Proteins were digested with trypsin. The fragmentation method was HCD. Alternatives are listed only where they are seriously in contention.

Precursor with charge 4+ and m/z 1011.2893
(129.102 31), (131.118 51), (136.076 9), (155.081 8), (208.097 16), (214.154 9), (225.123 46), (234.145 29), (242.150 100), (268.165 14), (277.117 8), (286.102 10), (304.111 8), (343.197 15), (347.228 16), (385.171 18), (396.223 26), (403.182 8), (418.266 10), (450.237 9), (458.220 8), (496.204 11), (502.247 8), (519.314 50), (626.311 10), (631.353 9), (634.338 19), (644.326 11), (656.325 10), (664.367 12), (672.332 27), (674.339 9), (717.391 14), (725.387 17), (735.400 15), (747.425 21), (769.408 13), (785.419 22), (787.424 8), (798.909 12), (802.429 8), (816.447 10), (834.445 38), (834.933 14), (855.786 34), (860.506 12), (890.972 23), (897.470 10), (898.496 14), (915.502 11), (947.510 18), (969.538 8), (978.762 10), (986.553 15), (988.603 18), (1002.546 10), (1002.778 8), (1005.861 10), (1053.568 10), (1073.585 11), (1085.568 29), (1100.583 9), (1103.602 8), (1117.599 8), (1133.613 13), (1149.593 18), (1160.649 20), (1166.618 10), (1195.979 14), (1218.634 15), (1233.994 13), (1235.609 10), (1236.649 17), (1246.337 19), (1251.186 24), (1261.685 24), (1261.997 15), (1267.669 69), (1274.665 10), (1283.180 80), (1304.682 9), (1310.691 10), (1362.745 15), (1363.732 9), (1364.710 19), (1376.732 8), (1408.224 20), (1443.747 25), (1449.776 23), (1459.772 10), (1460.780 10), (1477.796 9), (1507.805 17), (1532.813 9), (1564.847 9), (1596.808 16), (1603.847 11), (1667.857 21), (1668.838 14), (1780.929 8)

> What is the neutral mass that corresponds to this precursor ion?
4041.128 Da, the result of (m/z minus 1.00728) times 4.

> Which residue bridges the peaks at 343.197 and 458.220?
The peaks are 115.023 apart, matching aspartate (D) with residue mass 115.027.

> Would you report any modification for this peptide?
Yes (oxidation on M24).

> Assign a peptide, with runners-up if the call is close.
- IQTDSVVATLKASYPGLQFEIIAM[+15.9949]STTGDKILDTALSK 0.99

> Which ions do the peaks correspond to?
mz,ion
129.102,y1-H2O
136.076,immonium Y
155.081,int PG
214.154,a2
225.123,b2-NH3
234.145,y2
242.150,b2
268.165,int PGL
277.117,int FE
286.102,int TDS-H2O
304.111,int TDS
343.197,b3
347.228,y3
396.223,int PGLQ
403.182,int TDSV
418.266,y4
450.237,int KASY
458.220,b4
519.314,y5
626.311,b6-H2O
631.353,y12++
634.338,y6
644.326,b6
672.332,int PGLQFE
725.387,y14++
747.425,y7
798.909,y15++
855.786,y24+++
860.506,y8
890.972,y17++
897.470,b9-H2O
947.510,y18++
988.603,y9
1053.568,y20-CH4SO++
1085.568,y20++
1100.583,y31+++
1117.599,y21-CH4SO++
1133.613,y32+++
1149.593,y21++
1160.649,y11
1166.618,y33+++
1233.994,y35+++
1261.685,y12
1267.669,y36+++
1274.665,y24-NH3++
1283.180,y24++
1362.745,y13
1364.710,y25++
1408.224,y26++
1443.747,y27++
1449.776,y14
1459.772,b14-H2O
1460.780,b14-NH3
1477.796,b14
1507.805,y28++
1532.813,y15-CH4SO
1596.808,y15
1603.847,y16-CH4SO
1667.857,y16
1780.929,y17

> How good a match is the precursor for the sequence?
Calculated m/z: 1011.2881; error: +1.2 ppm.

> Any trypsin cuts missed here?
2 in total, after K11 and K30.